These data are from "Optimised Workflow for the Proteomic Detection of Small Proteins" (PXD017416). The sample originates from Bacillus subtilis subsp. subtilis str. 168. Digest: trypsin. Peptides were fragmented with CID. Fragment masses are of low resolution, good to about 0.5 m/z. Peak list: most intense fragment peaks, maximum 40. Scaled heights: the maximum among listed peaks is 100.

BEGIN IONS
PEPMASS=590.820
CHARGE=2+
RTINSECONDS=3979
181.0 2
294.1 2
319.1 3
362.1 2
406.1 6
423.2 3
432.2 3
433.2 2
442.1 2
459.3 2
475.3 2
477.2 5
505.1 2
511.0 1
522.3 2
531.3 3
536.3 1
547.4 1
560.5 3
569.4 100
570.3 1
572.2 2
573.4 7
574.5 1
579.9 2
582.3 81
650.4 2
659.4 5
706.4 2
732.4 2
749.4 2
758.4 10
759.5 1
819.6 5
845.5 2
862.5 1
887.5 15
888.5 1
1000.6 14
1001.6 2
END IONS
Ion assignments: 319.1 (y3 +GDK) | 432.2 (y4 +I) | 531.3 (y5 +V) | 659.4 (y6 +Q) | 758.4 (y7 +V) | 887.5 (y8 +E) | 1000.6 (y9 +I) | 423.2 (b3 +(carb)-HIE) | 522.3 (b4 +V) | 749.4 (b6 +QV) | 582.3 (precursor-H2O 2+) | 759.5 (y7 M+1) | 888.5 (y8 M+1) | 1001.6 (y9 M+1)
Likeliest peptide: (carb)-HIEVQVIGDK
Conf.: 0.85
Modifications: carbamylation on the N-terminus
Calculated mass: 1179.6248 Da
Bonds covered: 7 of 9
Source protein: Pyruvate carboxylase (pyc, Q9KWU4)
Protein positions: 213-222
Species: Bacillus subtilis
Observed mass: 1179.625 Da